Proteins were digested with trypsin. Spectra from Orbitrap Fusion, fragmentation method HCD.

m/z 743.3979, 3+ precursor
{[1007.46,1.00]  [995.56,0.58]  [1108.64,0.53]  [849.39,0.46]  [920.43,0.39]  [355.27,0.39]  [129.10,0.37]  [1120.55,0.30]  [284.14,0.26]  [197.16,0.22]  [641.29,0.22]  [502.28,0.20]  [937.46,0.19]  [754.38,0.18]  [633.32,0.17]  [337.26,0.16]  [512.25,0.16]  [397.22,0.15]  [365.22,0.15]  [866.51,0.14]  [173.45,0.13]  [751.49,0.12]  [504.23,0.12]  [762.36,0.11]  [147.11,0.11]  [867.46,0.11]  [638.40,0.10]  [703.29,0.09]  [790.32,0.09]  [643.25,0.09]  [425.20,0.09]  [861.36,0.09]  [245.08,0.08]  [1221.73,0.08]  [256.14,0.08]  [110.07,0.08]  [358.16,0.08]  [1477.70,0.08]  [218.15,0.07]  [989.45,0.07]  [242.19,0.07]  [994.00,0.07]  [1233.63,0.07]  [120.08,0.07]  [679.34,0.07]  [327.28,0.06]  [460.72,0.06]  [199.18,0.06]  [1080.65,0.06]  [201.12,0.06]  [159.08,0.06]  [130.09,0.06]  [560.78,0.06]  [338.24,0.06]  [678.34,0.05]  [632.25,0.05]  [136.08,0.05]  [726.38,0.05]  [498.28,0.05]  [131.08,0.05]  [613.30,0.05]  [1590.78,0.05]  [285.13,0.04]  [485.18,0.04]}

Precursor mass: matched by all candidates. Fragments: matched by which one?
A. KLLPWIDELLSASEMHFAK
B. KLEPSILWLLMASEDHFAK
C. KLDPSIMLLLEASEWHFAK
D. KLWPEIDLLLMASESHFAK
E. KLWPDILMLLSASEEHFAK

Answer: A
Per candidate, the matched b and y ions number 28 for A, 7 for B, 6 for C, 15 for D and 7 for E.

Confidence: very high
Matched peaks: immonium H at 110.07 | immonium F at 120.08 | y1-H2O at 129.10 | y1-NH3 at 130.09 | SA-CO internal at 131.08 | y1 at 147.11 | SA internal at 159.08 | y2-NH3 at 201.12 | y2 at 218.15 | b2 at 242.19 | DE internal at 245.08 | PW-CO internal at 256.14 | PW internal at 284.14 | HF internal at 285.13 | a3 at 327.28 | b3-H2O at 337.26 | b3-NH3 at 338.24 | b3 at 355.27 | IDE internal at 358.16 | y3 at 365.22 | LPW internal at 397.22 | y7^2 at 425.20 | y8^2 at 460.72 | SEMH internal at 485.18 | b8^2 at 498.28 | y4 at 502.28 | y9^2 at 504.23 | PWID internal at 512.25 | y10^2 at 560.78 | y5 at 633.32 | b5 at 638.40 | PWIDE internal at 641.29 | b6 at 751.49 | PWIDEL internal at 754.38 | y6 at 762.36 | y7 at 849.39 | b7 at 866.51 | y8 at 920.43 | y16^2 at 937.46 | y9-H2O at 989.45 | y17^2 at 994.00 | b8 at 995.56 | y9 at 1007.46 | a9 at 1080.65 | b9 at 1108.64 | y10 at 1120.55 | b10 at 1221.73 | y11 at 1233.63 | y13 at 1477.70 | y14 at 1590.78